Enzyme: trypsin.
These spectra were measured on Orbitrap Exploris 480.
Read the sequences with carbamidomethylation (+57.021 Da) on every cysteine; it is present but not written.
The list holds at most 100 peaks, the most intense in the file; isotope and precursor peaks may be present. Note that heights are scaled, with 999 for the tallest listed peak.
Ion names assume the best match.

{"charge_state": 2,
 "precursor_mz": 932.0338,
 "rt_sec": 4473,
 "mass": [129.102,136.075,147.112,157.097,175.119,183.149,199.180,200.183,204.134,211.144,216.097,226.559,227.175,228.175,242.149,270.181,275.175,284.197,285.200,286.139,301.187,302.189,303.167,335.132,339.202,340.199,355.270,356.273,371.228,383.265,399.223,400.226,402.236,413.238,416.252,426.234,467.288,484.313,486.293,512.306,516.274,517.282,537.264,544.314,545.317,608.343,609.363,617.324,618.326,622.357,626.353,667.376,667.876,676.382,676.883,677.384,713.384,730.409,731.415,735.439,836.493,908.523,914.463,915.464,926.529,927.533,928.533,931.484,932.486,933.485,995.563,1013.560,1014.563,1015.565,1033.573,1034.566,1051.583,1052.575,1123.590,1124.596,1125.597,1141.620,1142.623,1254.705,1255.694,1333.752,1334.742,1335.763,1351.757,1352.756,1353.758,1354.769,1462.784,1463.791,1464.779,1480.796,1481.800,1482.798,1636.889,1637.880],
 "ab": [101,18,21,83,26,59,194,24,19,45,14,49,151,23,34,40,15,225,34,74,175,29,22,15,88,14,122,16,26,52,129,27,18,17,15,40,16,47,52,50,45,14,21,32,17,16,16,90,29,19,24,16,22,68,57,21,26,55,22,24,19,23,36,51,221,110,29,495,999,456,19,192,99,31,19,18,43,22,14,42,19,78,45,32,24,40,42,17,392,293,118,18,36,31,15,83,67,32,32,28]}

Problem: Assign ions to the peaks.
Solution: 147.112 is y1, 204.134 is y2, 301.187 is y3, 402.236 is y4, 516.274 is y6, 617.324 is y7, 730.409 is y8, 926.529 is y10, 1013.560 is y11, 1141.620 is y12, 1254.705 is y13, 1351.757 is y14, 676.382 is y14++, 1480.796 is y15, 1636.889 is y17, 227.175 is b2, 284.197 is b3, 383.265 is b4, 512.306 is b5, 609.363 is b6, 129.102 is y1-H2O, 713.384 is y8-NH3, 908.523 is y10-H2O, 1124.596 is y12-NH3, 1333.752 is y14-H2O, 1334.742 is y14-NH3, 667.376 is y14-H2O++, 1462.784 is y15-H2O, 199.180 is a2, 355.270 is a4, 484.313 is a5, 157.097 is int. GV, 183.149 is int. PL-CO, 211.144 is int. PL, 216.097 is int. QS, 242.149 is int. LQ, 270.181 is int. IGV, 286.139 is int. GVE, 339.202 is int. PLQ, 371.228 is int. VITG, 399.223 is int. IGVE, 426.234 is int. PLQS, 622.357 is int. PLQSPV, 200.183 is a2 iso1, 285.200 is b3 iso1, 302.189 is y3 iso1, 356.273 is a4 iso1, 400.226 is int. IGVE iso1, 517.282 is y6 iso1, 618.326 is y7 iso1, 667.876 is y14-H2O++ iso1, 676.883 is y14++ iso1, 677.384 is y14++ iso2, 731.415 is y8 iso1, 927.533 is y10 iso1, 928.533 is y10 iso2, 1014.563 is y11 iso1, 1015.565 is y11 iso2, 1125.597 is y12-NH3 iso1, 1142.623 is y12 iso1, 1352.756 is y14 iso1, 1353.758 is y14 iso2, 1354.769 is y14 iso3, 1463.791 is y15-H2O iso1, 1481.800 is y15 iso1, 1482.798 is y15 iso2, 1637.880 is y17 iso1

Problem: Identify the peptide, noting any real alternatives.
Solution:
- IIGVEPLQSPVITGGTPGK (prob. 99%)